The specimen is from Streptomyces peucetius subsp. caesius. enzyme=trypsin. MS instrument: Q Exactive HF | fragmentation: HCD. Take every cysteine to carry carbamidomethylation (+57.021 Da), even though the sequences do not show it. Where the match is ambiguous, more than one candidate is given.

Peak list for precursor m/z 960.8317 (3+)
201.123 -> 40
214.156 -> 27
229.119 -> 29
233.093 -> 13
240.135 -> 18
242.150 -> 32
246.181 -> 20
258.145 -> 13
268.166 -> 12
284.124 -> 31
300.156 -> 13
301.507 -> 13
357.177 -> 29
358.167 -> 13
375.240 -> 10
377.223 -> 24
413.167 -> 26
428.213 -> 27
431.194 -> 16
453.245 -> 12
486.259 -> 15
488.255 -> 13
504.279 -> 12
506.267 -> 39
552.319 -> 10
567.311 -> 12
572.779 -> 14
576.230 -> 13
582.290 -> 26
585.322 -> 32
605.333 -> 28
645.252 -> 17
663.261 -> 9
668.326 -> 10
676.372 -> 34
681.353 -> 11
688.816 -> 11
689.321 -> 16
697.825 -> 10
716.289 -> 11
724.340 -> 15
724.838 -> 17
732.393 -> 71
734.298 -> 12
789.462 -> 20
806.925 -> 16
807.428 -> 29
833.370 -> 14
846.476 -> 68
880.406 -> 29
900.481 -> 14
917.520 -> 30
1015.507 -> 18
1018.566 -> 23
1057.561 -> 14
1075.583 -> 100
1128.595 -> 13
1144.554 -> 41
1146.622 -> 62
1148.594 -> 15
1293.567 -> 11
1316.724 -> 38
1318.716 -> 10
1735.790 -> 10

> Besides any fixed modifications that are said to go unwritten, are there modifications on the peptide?
No.

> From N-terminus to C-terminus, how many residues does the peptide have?
28 amino acid residues.

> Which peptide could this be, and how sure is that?
DIEKVFPADEYSAVGIAGTAGLAVEMVK
Confidence: very strong, 99%

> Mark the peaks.
y2 = 246.18; y3 = 377.22; y4 = 506.27; y5 = 605.33; y6 = 676.37; y7 = 789.46; y8 = 846.48; y9 = 917.52; y10 = 1018.57; y11 = 1075.58; y12 = 1146.62; y14 = 1316.72; y23^2+ = 1148.59; b2 = 229.12; b3 = 358.17; b4 = 486.26; b5 = 585.32; b6 = 732.39; b8 = 900.48; b9 = 1015.51; b10 = 1144.55; b10^2+ = 572.78; b12^2+ = 697.83; y4-H2O = 488.26; y11-H2O = 1057.56; y12-H2O = 1128.60; b5-H2O = 567.31; b12-H2O^2+ = 688.82; b12-NH3^2+ = 689.32; b13-H2O^2+ = 724.34; b13-NH3^2+ = 724.84; a2 = 201.12; internal EK-H2O = 240.14; internal GIA = 242.15; internal EK = 258.15; internal PAD = 284.12; internal AVE = 300.16; internal KVF = 375.24; internal PADE = 413.17; internal FPAD = 431.19; internal EKVF = 504.28; internal PADEY = 576.23; internal PADEYS = 663.26

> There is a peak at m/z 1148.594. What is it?
m/z 1148.594 = y23^2+; the last 23 residues (FPADEYSAVGIAGTAGLAVEMVK), charge 2+.

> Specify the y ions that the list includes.
y2, y3, y4, y5, y6, y7, y8, y9, y10, y11, y12, y14 and y23.